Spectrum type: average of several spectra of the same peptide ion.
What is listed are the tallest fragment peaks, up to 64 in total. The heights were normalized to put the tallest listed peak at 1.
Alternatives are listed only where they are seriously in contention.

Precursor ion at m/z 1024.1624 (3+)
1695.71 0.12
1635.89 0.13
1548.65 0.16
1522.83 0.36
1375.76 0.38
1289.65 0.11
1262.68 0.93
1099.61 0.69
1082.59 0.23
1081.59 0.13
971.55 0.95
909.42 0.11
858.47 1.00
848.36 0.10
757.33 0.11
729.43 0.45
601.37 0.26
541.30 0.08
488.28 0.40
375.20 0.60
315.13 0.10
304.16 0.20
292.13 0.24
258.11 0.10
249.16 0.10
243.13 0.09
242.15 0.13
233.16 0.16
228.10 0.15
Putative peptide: GTSSC(+57.02)FGDTAHQWLFLYQLEQLLAER
Confidence: very high, 99%
Modified residues: carbamidomethylation on C5; Formula: C138H204N36O42S; Intensity explained: 93%; Bond coverage: 12 of 25
Interpreted peaks: 228.10 b3-H2O, 242.15 internal-QL, 243.13 internal-LE, 258.11 internal-EQ, 292.13 internal-YQ, 304.16 y2, 315.13 b4-H2O, 375.20 y3, 488.28 y4, 541.30 y9-H2O²⁺, 601.37 y5, 729.43 y6, 848.36 b15²⁺, 858.47 y7, 971.55 y8, 1081.59 y9-H2O, 1082.59 y9-NH3, 1099.61 y9, 1262.68 y10, 1289.65 y21²⁺, 1375.76 y11, 1522.83 y12, 1548.65 b14, 1695.71 b15

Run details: Species: Escherichia coli. Acquired with HCD fragmentation.